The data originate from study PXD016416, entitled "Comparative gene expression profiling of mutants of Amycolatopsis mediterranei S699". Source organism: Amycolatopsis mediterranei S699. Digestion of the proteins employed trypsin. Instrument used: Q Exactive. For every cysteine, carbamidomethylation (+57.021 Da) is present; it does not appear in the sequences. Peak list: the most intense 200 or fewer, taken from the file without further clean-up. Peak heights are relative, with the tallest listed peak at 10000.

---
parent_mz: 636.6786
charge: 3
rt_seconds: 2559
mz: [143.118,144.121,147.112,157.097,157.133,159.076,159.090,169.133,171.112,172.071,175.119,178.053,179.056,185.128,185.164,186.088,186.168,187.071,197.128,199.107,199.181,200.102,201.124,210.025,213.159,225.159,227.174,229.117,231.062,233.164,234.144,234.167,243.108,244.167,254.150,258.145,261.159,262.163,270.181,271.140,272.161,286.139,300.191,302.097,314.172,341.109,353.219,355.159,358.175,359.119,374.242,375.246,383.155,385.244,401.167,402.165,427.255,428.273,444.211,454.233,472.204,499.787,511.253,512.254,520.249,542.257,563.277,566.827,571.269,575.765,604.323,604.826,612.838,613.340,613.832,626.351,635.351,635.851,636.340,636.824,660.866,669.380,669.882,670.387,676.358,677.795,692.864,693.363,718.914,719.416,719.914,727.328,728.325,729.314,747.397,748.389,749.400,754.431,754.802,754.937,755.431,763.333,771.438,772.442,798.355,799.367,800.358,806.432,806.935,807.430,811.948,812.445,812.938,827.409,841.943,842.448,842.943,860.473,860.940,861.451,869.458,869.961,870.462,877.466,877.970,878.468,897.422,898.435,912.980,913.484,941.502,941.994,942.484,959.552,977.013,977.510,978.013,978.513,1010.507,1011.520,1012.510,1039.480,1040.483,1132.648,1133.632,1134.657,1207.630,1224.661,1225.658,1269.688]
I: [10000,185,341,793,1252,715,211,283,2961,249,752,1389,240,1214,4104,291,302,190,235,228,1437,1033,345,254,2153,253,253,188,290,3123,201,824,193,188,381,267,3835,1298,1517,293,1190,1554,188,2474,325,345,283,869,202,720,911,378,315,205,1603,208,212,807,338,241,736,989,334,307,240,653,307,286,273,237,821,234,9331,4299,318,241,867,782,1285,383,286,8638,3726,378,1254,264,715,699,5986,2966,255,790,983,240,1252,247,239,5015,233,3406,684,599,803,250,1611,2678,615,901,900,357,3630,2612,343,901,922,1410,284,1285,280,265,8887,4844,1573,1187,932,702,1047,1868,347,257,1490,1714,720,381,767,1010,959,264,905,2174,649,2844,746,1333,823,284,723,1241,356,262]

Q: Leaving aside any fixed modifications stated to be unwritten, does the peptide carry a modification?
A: The answer is no.

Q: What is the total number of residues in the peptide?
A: It has 17 residues.

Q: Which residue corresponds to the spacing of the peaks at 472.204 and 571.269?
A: Observed difference: 99.065. Matching residue: valine (V). Residue mass: 99.068.

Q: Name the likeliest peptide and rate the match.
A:
1. GIDDAVLPEQVTIERPR (confidence 0.99)

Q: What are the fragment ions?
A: {"143.118": "a2", "144.121": "a2 isotope", "159.076": "int(DA-CO)", "171.112": "b2", "175.119": "y1", "185.164": "int(VL-CO)", "186.168": "int(VL-CO) isotope", "187.071": "int(DA)", "201.124": "int(VT)", "213.159": "int(VL)", "229.117": "int(ID)", "231.062": "int(DD)", "258.145": "a3", "286.139": "b3", "302.097": "int(DDA)", "355.159": "int(PEQ)", "383.155": "b4-H2O", "401.167": "b4", "428.273": "y3", "444.211": "a5", "472.204": "b5", "499.787": "y8++", "571.269": "b6", "604.323": "y10-NH3++", "604.826": "y10-NH3++ isotope", "612.838": "y10++", "613.340": "y10++ isotope", "660.866": "y11-NH3++", "669.380": "y11++", "669.882": "y11++ isotope", "670.387": "y11++ 2nd isotope", "718.914": "y12++", "719.416": "y12++ isotope", "719.914": "y12++ 2nd isotope", "754.431": "y13++", "754.937": "y13++ isotope", "771.438": "y6", "772.442": "y6 isotope", "811.948": "y14++", "812.445": "y14++ isotope", "860.940": "y15-NH3++", "869.458": "y15++", "869.961": "y15++ isotope", "870.462": "y15++ 2nd isotope", "1207.630": "y10-NH3", "1224.661": "y10", "1225.658": "y10 isotope"}
Probably mixed in: FLLVATDGGYSK (2+), giving y1 147.112, y2 234.144, b2 261.159, b3 374.242, y5 511.253, y7 727.328, y10 1010.507